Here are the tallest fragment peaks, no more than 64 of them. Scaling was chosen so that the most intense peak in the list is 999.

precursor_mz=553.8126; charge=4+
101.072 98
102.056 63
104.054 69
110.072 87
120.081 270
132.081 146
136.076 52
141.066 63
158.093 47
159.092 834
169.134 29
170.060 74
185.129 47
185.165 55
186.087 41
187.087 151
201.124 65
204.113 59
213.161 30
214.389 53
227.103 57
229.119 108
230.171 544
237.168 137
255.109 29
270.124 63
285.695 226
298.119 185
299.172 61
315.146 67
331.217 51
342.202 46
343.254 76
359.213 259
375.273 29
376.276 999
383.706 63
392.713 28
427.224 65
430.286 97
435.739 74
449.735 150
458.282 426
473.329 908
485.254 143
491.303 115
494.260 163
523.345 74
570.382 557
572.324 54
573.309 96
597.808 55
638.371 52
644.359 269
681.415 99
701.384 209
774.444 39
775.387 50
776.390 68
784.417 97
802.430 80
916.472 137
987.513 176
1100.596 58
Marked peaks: y1 = 376.276; y2 = 473.329; y2++ = 237.168; y3 = 570.382; y3++ = 285.695; b1 = 359.213; b2 = 458.282; b3 = 644.359; b4 = 701.384; b5 = 802.430; b6 = 916.472; b7 = 987.513; b8 = 1100.596; y4-NH3 = 681.415; b5-H2O = 784.417; a1 = 331.217; a2 = 430.286; internal NA-CO = 158.093; internal AL = 185.129; internal LV-CO = 185.165; internal NA = 186.087; internal VE-CO = 201.124; internal LV = 213.161; internal VE = 229.119; internal NAL = 299.172; internal WQ = 315.146; internal LVE = 342.202; immonium Q = 101.072; immonium E = 102.056; immonium W = 159.092; cleaved tag = 230.171
Possible identities:
  [TMT6plex]-EVWGTNALVEWQPPK[TMT6plex] (prob. 0.99)
Modified residues: a TMT 6/10/11-plex tag on the N-terminus and a TMT 6/10/11-plex tag on K15 | Formula: C98[13C]8H160N22[15N]2O27 | Calculated mass: 2211.2094 Da | Mass error: +5.4 ppm | Share of listed intensity explained: 71% | Bonds covered: 11 of 14 | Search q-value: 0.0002 | Source protein: Myosin-binding protein C, fast-type (Mybpc2, Q5XKE0) | Location: 938-952 | Protein's organism: Mus musculus | Precursor neutral mass: 2211.221 Da

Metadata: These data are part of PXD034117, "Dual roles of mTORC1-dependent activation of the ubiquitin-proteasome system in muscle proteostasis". Sample from Mus musculus. Experimental condition: material: skeletal muscle. Protease used: trypsin. The data come from Q Exactive HF.